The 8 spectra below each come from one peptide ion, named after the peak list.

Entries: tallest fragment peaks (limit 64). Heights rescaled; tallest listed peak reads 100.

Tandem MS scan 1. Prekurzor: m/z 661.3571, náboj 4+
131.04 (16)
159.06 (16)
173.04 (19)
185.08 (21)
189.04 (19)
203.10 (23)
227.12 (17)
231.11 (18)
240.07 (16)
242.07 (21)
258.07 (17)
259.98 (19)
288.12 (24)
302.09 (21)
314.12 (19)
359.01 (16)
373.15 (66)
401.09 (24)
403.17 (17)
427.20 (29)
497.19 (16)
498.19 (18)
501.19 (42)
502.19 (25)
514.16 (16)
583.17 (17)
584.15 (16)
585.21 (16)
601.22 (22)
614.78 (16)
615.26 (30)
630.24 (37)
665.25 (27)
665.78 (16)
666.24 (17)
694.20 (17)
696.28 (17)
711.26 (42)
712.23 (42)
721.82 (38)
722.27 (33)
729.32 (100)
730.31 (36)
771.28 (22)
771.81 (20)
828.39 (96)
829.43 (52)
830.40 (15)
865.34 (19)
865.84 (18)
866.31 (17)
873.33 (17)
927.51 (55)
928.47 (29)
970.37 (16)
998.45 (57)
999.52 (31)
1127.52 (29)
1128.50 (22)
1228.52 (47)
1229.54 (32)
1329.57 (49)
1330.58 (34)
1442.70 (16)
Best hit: SALQNAGSIAGMVLTTEAVVVEKPEK
Match confidence: very strong
Matched intensity: 63%; Protein match: Chaperonin GroEL 1 (groEL1, Q119S1); Precursor neutral mass: 2641.399 Da
Ion assignments:
131.04 (16) a2
159.06 (16) b2
173.04 (19) unassigned
185.08 (21) unassigned
189.04 (19) unassigned
203.10 (23) unassigned
227.12 (17) unassigned
231.11 (18) unassigned
240.07 (16) unassigned
242.07 (21) unassigned
258.07 (17) y2-H2O
259.98 (19) unassigned
288.12 (24) unassigned
302.09 (21) unassigned
314.12 (19) unassigned
359.01 (16) unassigned
373.15 (66) y3
401.09 (24) unassigned
403.17 (17) unassigned
427.20 (29) unassigned
497.19 (16) b5-NH3
498.19 (18) unassigned
501.19 (42) y4
502.19 (25) unassigned
514.16 (16) b5
583.17 (17) unassigned
584.15 (16) unassigned
585.21 (16) b6
601.22 (22) b13^2 or y17^3
614.78 (16) y11^2
615.26 (30) unassigned
630.24 (37) y5
665.25 (27) y12^2
665.78 (16) unassigned
666.24 (17) unassigned
694.20 (17) unassigned
696.28 (17) unassigned
711.26 (42) b8-H2O
712.23 (42) unassigned
721.82 (38) y13^2
722.27 (33) unassigned
729.32 (100) y6
730.31 (36) y6 isotope
771.28 (22) y14^2
771.81 (20) unassigned
828.39 (96) y7
829.43 (52) y7 isotope
830.40 (15) unassigned
865.34 (19) y16^2
865.84 (18) unassigned
866.31 (17) unassigned
873.33 (17) unassigned
927.51 (55) y8
928.47 (29) y8 isotope
970.37 (16) b11
998.45 (57) y9
999.52 (31) y9 isotope
1127.52 (29) y10
1128.50 (22) y10 isotope
1228.52 (47) y11
1229.54 (32) y11 isotope
1329.57 (49) y12
1330.58 (34) y12 isotope
1442.70 (16) y13

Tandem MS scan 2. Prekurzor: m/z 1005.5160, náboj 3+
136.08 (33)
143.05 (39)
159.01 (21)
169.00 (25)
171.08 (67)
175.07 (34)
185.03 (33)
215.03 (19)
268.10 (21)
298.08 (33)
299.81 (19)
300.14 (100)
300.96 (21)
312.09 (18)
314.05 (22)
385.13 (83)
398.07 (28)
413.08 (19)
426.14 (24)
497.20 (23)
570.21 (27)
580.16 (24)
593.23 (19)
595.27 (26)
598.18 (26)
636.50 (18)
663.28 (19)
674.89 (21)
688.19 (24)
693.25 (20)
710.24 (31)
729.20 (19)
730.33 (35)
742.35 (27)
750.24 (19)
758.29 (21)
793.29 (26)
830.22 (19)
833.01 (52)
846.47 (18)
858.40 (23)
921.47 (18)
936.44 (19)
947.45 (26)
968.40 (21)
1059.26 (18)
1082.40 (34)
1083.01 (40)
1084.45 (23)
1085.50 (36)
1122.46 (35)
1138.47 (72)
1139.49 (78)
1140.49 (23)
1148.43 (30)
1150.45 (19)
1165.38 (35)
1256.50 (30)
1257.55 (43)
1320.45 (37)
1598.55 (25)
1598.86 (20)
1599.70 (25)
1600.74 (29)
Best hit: AVEIPAVGGDTIWANTVTAYQDM[+15.9949]PIPLR
Match confidence: strong
Matched intensity: 35%; Protein match: Taurine dioxygenase (Tery_3110, Q10ZT1); Precursor neutral mass: 3013.526 Da
Ion assignments:
136.08 (33) Imm-Y
143.05 (39) a2
159.01 (21) Imm-W
169.00 (25) unassigned
171.08 (67) b2
175.07 (34) y1
185.03 (33) unassigned
215.03 (19) unassigned
268.10 (21) unassigned
298.08 (33) y5^2
299.81 (19) unassigned
300.14 (100) b3
300.96 (21) unassigned
312.09 (18) unassigned
314.05 (22) unassigned
385.13 (83) y3
398.07 (28) unassigned
413.08 (19) b4
426.14 (24) unassigned
497.20 (23) unassigned
570.21 (27) unassigned
580.16 (24) unassigned
593.23 (19) unassigned
595.27 (26) y5
598.18 (26) unassigned
636.50 (18) unassigned
663.28 (19) unassigned
674.89 (21) unassigned
688.19 (24) unassigned
693.25 (20) unassigned
710.24 (31) y12^2
729.20 (19) unassigned
730.33 (35) unassigned
742.35 (27) y6
750.24 (19) unassigned
758.29 (21) unassigned
793.29 (26) unassigned
830.22 (19) unassigned
833.01 (52) unassigned
846.47 (18) unassigned
858.40 (23) unassigned
921.47 (18) unassigned
936.44 (19) unassigned
947.45 (26) unassigned
968.40 (21) y8-NH3
1059.26 (18) unassigned
1082.40 (34) unassigned
1083.01 (40) unassigned
1084.45 (23) unassigned
1085.50 (36) unassigned
1122.46 (35) unassigned
1138.47 (72) unassigned
1139.49 (78) y20^2
1140.49 (23) unassigned
1148.43 (30) y9
1150.45 (19) unassigned
1165.38 (35) unassigned
1256.50 (30) unassigned
1257.55 (43) unassigned
1320.45 (37) y11
1598.55 (25) unassigned
1598.86 (20) unassigned
1599.70 (25) unassigned
1600.74 (29) unassigned

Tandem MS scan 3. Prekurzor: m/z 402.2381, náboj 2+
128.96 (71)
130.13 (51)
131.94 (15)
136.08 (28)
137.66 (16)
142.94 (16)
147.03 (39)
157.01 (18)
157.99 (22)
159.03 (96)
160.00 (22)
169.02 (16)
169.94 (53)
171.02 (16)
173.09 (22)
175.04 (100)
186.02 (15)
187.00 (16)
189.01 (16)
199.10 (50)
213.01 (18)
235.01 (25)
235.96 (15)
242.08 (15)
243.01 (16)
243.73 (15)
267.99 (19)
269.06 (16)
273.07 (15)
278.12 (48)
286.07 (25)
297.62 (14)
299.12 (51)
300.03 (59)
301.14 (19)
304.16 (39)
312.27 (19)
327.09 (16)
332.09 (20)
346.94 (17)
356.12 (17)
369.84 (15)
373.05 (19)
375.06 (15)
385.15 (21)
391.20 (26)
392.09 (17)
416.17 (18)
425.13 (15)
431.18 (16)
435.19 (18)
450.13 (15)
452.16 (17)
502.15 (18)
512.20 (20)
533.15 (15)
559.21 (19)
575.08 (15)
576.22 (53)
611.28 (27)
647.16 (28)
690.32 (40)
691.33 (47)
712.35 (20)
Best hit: LGEILMK
Match confidence: strong
Matched intensity: 17%; Protein match: NADAR domain-containing protein (Tery_2448, Q112B4); Precursor neutral mass: 802.462 Da
Ion assignments:
128.96 (71) y1-H2O
130.13 (51) unassigned
131.94 (15) unassigned
136.08 (28) unassigned
137.66 (16) unassigned
142.94 (16) unassigned
147.03 (39) y1
157.01 (18) unassigned
157.99 (22) unassigned
159.03 (96) unassigned
160.00 (22) unassigned
169.02 (16) unassigned
169.94 (53) unassigned
171.02 (16) b2
173.09 (22) unassigned
175.04 (100) unassigned
186.02 (15) unassigned
187.00 (16) unassigned
189.01 (16) unassigned
199.10 (50) unassigned
213.01 (18) unassigned
235.01 (25) unassigned
235.96 (15) unassigned
242.08 (15) unassigned
243.01 (16) unassigned
243.73 (15) unassigned
267.99 (19) unassigned
269.06 (16) unassigned
273.07 (15) unassigned
278.12 (48) y2
286.07 (25) unassigned
297.62 (14) unassigned
299.12 (51) unassigned
300.03 (59) b3
301.14 (19) unassigned
304.16 (39) unassigned
312.27 (19) unassigned
327.09 (16) unassigned
332.09 (20) unassigned
346.94 (17) unassigned
356.12 (17) unassigned
369.84 (15) unassigned
373.05 (19) unassigned
375.06 (15) unassigned
385.15 (21) unassigned
391.20 (26) y3
392.09 (17) unassigned
416.17 (18) unassigned
425.13 (15) unassigned
431.18 (16) unassigned
435.19 (18) unassigned
450.13 (15) unassigned
452.16 (17) unassigned
502.15 (18) unassigned
512.20 (20) unassigned
533.15 (15) unassigned
559.21 (19) unassigned
575.08 (15) unassigned
576.22 (53) unassigned
611.28 (27) unassigned
647.16 (28) unassigned
690.32 (40) y6
691.33 (47) unassigned
712.35 (20) unassigned

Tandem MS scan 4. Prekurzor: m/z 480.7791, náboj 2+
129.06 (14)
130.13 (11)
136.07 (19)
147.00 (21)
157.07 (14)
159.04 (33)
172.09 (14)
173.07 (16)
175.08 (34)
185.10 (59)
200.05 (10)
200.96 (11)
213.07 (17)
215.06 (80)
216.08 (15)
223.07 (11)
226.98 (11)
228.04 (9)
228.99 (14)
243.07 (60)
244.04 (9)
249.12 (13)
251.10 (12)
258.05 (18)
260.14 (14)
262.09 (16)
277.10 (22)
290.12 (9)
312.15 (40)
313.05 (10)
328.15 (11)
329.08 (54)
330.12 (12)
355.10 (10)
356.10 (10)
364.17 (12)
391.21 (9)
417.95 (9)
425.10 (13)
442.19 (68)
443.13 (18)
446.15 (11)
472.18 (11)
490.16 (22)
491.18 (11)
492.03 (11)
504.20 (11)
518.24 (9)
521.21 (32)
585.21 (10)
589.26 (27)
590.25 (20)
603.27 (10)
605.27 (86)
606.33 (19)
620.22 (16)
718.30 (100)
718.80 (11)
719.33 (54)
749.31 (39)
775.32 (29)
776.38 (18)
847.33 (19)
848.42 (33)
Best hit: LELYLPGR
Match confidence: very strong
Matched intensity: 40%; Protein match: Alpha amylase, catalytic region (Tery_4392, Q10WJ4); Precursor neutral mass: 959.544 Da
Ion assignments:
129.06 (14) unassigned
130.13 (11) unassigned
136.07 (19) Imm-Y
147.00 (21) unassigned
157.07 (14) y1-H2O
159.04 (33) unassigned
172.09 (14) unassigned
173.07 (16) unassigned
175.08 (34) y1
185.10 (59) unassigned
200.05 (10) unassigned
200.96 (11) unassigned
213.07 (17) unassigned
215.06 (80) a2
216.08 (15) unassigned
223.07 (11) unassigned
226.98 (11) unassigned
228.04 (9) unassigned
228.99 (14) unassigned
243.07 (60) b2
244.04 (9) unassigned
249.12 (13) unassigned
251.10 (12) unassigned
258.05 (18) unassigned
260.14 (14) unassigned
262.09 (16) unassigned
277.10 (22) unassigned
290.12 (9) unassigned
312.15 (40) unassigned
313.05 (10) unassigned
328.15 (11) a3
329.08 (54) y3
330.12 (12) unassigned
355.10 (10) unassigned
356.10 (10) b3
364.17 (12) unassigned
391.21 (9) unassigned
417.95 (9) unassigned
425.10 (13) unassigned
442.19 (68) y4
443.13 (18) y4 isotope
446.15 (11) unassigned
472.18 (11) unassigned
490.16 (22) unassigned
491.18 (11) unassigned
492.03 (11) unassigned
504.20 (11) unassigned
518.24 (9) unassigned
521.21 (32) unassigned
585.21 (10) unassigned
589.26 (27) unassigned
590.25 (20) unassigned
603.27 (10) unassigned
605.27 (86) y5
606.33 (19) y5 isotope
620.22 (16) unassigned
718.30 (100) y6
718.80 (11) unassigned
719.33 (54) unassigned
749.31 (39) unassigned
775.32 (29) unassigned
776.38 (18) unassigned
847.33 (19) y7
848.42 (33) unassigned

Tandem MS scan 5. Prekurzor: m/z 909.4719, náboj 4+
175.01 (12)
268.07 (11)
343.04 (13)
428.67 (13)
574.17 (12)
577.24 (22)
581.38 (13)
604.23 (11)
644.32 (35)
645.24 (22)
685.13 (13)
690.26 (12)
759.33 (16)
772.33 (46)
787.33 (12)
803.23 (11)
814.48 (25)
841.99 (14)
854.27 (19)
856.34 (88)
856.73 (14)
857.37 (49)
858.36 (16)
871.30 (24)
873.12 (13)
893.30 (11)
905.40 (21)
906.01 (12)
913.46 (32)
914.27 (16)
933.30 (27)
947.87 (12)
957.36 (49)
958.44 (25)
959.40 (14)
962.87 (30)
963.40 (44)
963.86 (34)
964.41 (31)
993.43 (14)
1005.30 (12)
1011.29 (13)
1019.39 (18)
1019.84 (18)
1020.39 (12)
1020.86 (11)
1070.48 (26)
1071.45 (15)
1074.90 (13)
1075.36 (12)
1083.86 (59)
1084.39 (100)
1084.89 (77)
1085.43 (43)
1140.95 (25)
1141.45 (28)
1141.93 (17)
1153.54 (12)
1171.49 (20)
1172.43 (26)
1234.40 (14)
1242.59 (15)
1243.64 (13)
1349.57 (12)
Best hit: VENYALKDPDLHTGAGQDLEILATLTPDNIELR
Match confidence: very strong
Matched intensity: 44%; Protein match: Chromophore lyase CpcT/CpeT 1 (cpcT1, Q117G4); Precursor neutral mass: 3633.858 Da
Ion assignments:
175.01 (12) y1
268.07 (11) unassigned
343.04 (13) b3
428.67 (13) y7^2
574.17 (12) unassigned
577.24 (22) b5
581.38 (13) unassigned
604.23 (11) unassigned
644.32 (35) y5
645.24 (22) unassigned
685.13 (13) unassigned
690.26 (12) b6
759.33 (16) y6
772.33 (46) unassigned
787.33 (12) unassigned
803.23 (11) unassigned
814.48 (25) unassigned
841.99 (14) unassigned
854.27 (19) unassigned
856.34 (88) y7
856.73 (14) unassigned
857.37 (49) unassigned
858.36 (16) unassigned
871.30 (24) unassigned
873.12 (13) unassigned
893.30 (11) unassigned
905.40 (21) b17^2 or a8
906.01 (12) unassigned
913.46 (32) y16^2
914.27 (16) unassigned
933.30 (27) b8
947.87 (12) unassigned
957.36 (49) y8
958.44 (25) y8 isotope
959.40 (14) unassigned
962.87 (30) unassigned
963.40 (44) b18^2
963.86 (34) unassigned
964.41 (31) unassigned
993.43 (14) unassigned
1005.30 (12) unassigned
1011.29 (13) unassigned
1019.39 (18) b19^2
1019.84 (18) unassigned
1020.39 (12) unassigned
1020.86 (11) unassigned
1070.48 (26) y9
1071.45 (15) y9 isotope
1074.90 (13) b20-H2O^2
1075.36 (12) unassigned
1083.86 (59) unassigned
1084.39 (100) b20^2
1084.89 (77) unassigned
1085.43 (43) unassigned
1140.95 (25) b21^2
1141.45 (28) unassigned
1141.93 (17) unassigned
1153.54 (12) y10-H2O
1171.49 (20) y10
1172.43 (26) unassigned
1234.40 (14) unassigned
1242.59 (15) y11
1243.64 (13) y11 isotope
1349.57 (12) unassigned

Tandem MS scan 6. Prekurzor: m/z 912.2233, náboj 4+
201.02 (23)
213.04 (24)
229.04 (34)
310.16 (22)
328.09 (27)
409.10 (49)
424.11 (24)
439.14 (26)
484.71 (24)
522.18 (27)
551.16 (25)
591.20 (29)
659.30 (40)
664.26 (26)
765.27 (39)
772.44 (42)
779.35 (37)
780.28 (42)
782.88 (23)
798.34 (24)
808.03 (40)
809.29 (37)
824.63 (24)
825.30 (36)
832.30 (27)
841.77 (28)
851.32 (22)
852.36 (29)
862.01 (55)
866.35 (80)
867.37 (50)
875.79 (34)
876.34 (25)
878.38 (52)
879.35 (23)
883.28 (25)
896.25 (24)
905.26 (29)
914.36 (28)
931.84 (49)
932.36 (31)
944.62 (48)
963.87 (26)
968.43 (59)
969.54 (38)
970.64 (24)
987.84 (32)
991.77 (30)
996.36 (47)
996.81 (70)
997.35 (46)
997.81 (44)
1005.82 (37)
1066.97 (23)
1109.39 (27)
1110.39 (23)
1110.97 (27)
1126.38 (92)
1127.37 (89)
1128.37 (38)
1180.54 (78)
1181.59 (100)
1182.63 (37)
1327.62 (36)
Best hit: NVQTGHTLC[+57.0215]DPKEPATLEPMVFPDPVISIAVAAK
Match confidence: strong
Matched intensity: 30%; Protein match: Elongation factor G 2 (fusA2, Q10W80); Precursor neutral mass: 3644.864 Da
Ion assignments:
201.02 (23) y2-NH3
213.04 (24) unassigned
229.04 (34) unassigned
310.16 (22) unassigned
328.09 (27) unassigned
409.10 (49) unassigned
424.11 (24) unassigned
439.14 (26) unassigned
484.71 (24) y10^2
522.18 (27) unassigned
551.16 (25) unassigned
591.20 (29) unassigned
659.30 (40) y7
664.26 (26) y13^2
765.27 (39) unassigned
772.44 (42) y8
779.35 (37) y15^2
780.28 (42) unassigned
782.88 (23) unassigned
798.34 (24) unassigned
808.03 (40) unassigned
809.29 (37) unassigned
824.63 (24) unassigned
825.30 (36) b15^2
832.30 (27) unassigned
841.77 (28) unassigned
851.32 (22) b8
852.36 (29) unassigned
862.01 (55) unassigned
866.35 (80) unassigned
867.37 (50) unassigned
875.79 (34) b16^2
876.34 (25) unassigned
878.38 (52) unassigned
879.35 (23) unassigned
883.28 (25) unassigned
896.25 (24) unassigned
905.26 (29) unassigned
914.36 (28) unassigned
931.84 (49) b17^2
932.36 (31) unassigned
944.62 (48) unassigned
963.87 (26) unassigned
968.43 (59) y10
969.54 (38) y10 isotope
970.64 (24) unassigned
987.84 (32) unassigned
991.77 (30) unassigned
996.36 (47) b18^2
996.81 (70) unassigned
997.35 (46) unassigned
997.81 (44) unassigned
1005.82 (37) unassigned
1066.97 (23) unassigned
1109.39 (27) b10-NH3
1110.39 (23) unassigned
1110.97 (27) b20^2
1126.38 (92) b10
1127.37 (89) unassigned
1128.37 (38) unassigned
1180.54 (78) y12
1181.59 (100) unassigned
1182.63 (37) unassigned
1327.62 (36) y13

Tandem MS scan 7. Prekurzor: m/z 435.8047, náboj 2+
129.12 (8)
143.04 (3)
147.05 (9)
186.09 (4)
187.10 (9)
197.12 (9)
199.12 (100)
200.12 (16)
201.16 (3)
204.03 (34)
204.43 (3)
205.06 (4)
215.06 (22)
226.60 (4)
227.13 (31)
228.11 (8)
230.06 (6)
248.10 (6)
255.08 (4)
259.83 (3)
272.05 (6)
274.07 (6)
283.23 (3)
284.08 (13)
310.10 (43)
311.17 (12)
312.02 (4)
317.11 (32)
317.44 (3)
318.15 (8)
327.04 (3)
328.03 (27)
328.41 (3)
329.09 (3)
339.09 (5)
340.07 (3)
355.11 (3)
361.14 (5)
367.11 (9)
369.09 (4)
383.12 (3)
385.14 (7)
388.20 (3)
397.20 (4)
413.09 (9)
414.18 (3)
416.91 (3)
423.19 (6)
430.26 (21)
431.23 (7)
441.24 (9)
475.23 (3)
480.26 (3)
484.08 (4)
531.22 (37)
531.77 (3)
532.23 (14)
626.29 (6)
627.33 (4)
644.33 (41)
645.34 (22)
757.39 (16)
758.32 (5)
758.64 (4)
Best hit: LLLTLLGK
Match confidence: very strong
Matched intensity: 54%; Protein match: 2-C-methyl-D-erythritol 4-phosphate cytidylyltransferase (ispD, Q118M1); Precursor neutral mass: 869.595 Da
Ion assignments:
129.12 (8) unassigned
143.04 (3) unassigned
147.05 (9) y1
186.09 (4) y2-H2O
187.10 (9) y2-NH3
197.12 (9) unassigned
199.12 (100) a2
200.12 (16) unassigned
201.16 (3) unassigned
204.03 (34) y2
204.43 (3) unassigned
205.06 (4) unassigned
215.06 (22) unassigned
226.60 (4) unassigned
227.13 (31) b2
228.11 (8) unassigned
230.06 (6) unassigned
248.10 (6) unassigned
255.08 (4) unassigned
259.83 (3) unassigned
272.05 (6) unassigned
274.07 (6) unassigned
283.23 (3) unassigned
284.08 (13) unassigned
310.10 (43) unassigned
311.17 (12) unassigned
312.02 (4) unassigned
317.11 (32) y3
317.44 (3) unassigned
318.15 (8) unassigned
327.04 (3) unassigned
328.03 (27) unassigned
328.41 (3) unassigned
329.09 (3) unassigned
339.09 (5) unassigned
340.07 (3) unassigned
355.11 (3) unassigned
361.14 (5) unassigned
367.11 (9) unassigned
369.09 (4) unassigned
383.12 (3) unassigned
385.14 (7) unassigned
388.20 (3) unassigned
397.20 (4) unassigned
413.09 (9) unassigned
414.18 (3) unassigned
416.91 (3) unassigned
423.19 (6) b4-H2O
430.26 (21) y4
431.23 (7) y4 isotope
441.24 (9) b4
475.23 (3) unassigned
480.26 (3) unassigned
484.08 (4) unassigned
531.22 (37) y5
531.77 (3) unassigned
532.23 (14) unassigned
626.29 (6) y6-H2O
627.33 (4) unassigned
644.33 (41) y6
645.34 (22) y6 isotope
757.39 (16) y7
758.32 (5) y7 isotope
758.64 (4) unassigned

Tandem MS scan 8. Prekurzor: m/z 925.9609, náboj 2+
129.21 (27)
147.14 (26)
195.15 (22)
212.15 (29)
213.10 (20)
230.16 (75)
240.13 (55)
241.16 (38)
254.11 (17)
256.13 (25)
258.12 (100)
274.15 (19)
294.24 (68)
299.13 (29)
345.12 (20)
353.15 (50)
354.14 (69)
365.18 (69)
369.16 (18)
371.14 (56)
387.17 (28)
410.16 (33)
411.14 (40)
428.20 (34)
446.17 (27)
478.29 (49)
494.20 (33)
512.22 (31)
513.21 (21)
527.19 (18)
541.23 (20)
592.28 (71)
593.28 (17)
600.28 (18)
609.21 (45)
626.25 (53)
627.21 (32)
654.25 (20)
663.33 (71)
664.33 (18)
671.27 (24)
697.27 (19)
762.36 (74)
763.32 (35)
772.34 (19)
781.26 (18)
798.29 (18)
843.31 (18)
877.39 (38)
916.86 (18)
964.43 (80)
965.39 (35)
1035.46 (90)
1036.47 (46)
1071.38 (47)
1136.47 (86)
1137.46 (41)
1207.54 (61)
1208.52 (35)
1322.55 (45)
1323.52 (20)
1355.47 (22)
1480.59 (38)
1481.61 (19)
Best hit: QELGTDATASDVANLAFK
Match confidence: very strong
Matched intensity: 75%; Protein match: Transaldolase (tal, Q119R0); Precursor neutral mass: 1849.907 Da
Ion assignments:
129.21 (27) unassigned
147.14 (26) y1
195.15 (22) unassigned
212.15 (29) unassigned
213.10 (20) unassigned
230.16 (75) a2
240.13 (55) b2-H2O
241.16 (38) unassigned
254.11 (17) unassigned
256.13 (25) unassigned
258.12 (100) b2
274.15 (19) unassigned
294.24 (68) y2
299.13 (29) unassigned
345.12 (20) unassigned
353.15 (50) b3-H2O
354.14 (69) b3-NH3
365.18 (69) y3
369.16 (18) unassigned
371.14 (56) b3
387.17 (28) unassigned
410.16 (33) b4-H2O
411.14 (40) b4-NH3
428.20 (34) b4
446.17 (27) unassigned
478.29 (49) y4
494.20 (33) unassigned
512.22 (31) b5-NH3
513.21 (21) unassigned
527.19 (18) unassigned
541.23 (20) unassigned
592.28 (71) y5
593.28 (17) y5 isotope
600.28 (18) unassigned
609.21 (45) unassigned
626.25 (53) b6-H2O
627.21 (32) unassigned
654.25 (20) unassigned
663.33 (71) y6
664.33 (18) y6 isotope
671.27 (24) unassigned
697.27 (19) b7-H2O
762.36 (74) y7
763.32 (35) y7 isotope
772.34 (19) unassigned
781.26 (18) unassigned
798.29 (18) b8-H2O
843.31 (18) unassigned
877.39 (38) y8
916.86 (18) parent-H2O^2
964.43 (80) y9
965.39 (35) y9 isotope
1035.46 (90) y10
1036.47 (46) y10 isotope
1071.38 (47) b11-H2O
1136.47 (86) y11
1137.46 (41) y11 isotope
1207.54 (61) y12
1208.52 (35) y12 isotope
1322.55 (45) y13
1323.52 (20) y13 isotope
1355.47 (22) b14-H2O
1480.59 (38) y15
1481.61 (19) y15 isotope

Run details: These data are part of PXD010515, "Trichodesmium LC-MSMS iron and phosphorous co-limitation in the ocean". The specimen is from Trichodesmium erythraeum IMS101. Proteins extracted, embedded in polyacrylamide tube gel, reduced, alkylated, trypsin digested, peptides extracted; label-free LC-MS/MS on Orbitrap Fusion. Experimental condition: strain: IMS101. The digesting enzyme was trypsin. Instrument used: Orbitrap Fusion. Fragment tolerance: 0.5 m/z.